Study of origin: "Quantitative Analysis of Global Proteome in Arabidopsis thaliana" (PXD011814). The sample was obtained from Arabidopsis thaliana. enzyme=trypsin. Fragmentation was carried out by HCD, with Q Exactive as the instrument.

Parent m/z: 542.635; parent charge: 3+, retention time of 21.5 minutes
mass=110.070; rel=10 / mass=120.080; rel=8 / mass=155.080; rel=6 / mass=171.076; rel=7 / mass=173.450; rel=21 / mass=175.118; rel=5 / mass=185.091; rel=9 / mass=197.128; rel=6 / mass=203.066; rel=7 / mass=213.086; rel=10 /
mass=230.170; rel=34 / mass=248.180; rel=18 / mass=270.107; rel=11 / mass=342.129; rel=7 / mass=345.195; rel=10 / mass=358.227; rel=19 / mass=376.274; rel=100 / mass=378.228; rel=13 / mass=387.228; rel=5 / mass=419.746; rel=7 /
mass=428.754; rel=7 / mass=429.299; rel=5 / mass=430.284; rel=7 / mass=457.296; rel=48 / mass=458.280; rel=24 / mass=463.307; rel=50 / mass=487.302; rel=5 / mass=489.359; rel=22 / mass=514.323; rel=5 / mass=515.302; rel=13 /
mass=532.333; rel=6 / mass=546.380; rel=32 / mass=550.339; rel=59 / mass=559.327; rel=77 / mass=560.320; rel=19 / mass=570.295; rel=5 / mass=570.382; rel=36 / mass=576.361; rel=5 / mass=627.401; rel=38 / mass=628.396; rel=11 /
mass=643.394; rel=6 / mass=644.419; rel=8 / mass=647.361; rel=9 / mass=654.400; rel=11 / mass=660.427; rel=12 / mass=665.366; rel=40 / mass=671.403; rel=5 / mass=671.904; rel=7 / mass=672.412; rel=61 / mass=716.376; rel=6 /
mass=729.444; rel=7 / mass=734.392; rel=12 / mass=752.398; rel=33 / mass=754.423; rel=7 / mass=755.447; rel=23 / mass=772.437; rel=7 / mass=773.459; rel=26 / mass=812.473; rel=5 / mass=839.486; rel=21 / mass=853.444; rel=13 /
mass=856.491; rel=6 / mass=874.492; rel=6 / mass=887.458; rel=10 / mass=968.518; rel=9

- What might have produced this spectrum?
  [TMT6plex]-DITLTTSDSSK[TMT6plex]
Assignment confidence: 99%
Alternative assignments: none close

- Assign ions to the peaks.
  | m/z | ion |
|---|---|
| 203.066 | internal-SD |
| 230.170 | intact tag |
| 345.195 | b1 |
| 376.274 | y1 |
| 430.284 | a2 |
| 458.280 | b2 |
| 463.307 | y2 |
| 532.333 | y3-18 |
| 550.339 | y3 |
| 559.327 | b3 |
| 644.419 | a4 |
| 647.361 | y4-18 |
| 654.400 | b4-18 |
| 665.366 | y4 |
| 672.412 | b4 |
| 734.392 | y5-18 |
| 752.398 | y5 |
| 755.447 | b5-18 |
| 773.459 | b5 |
| 853.444 | y6 |
| 856.491 | b6-18 |
Likely co-fragmented peptide: [TMT6plex]-QVIGPDENGLK[TMT6plex] (3+, m/z 543.32): b2 457.296, y2 489.359, y3 546.380, b3 570.382, b4 627.401, y4 660.427, b6 839.486, b7 968.518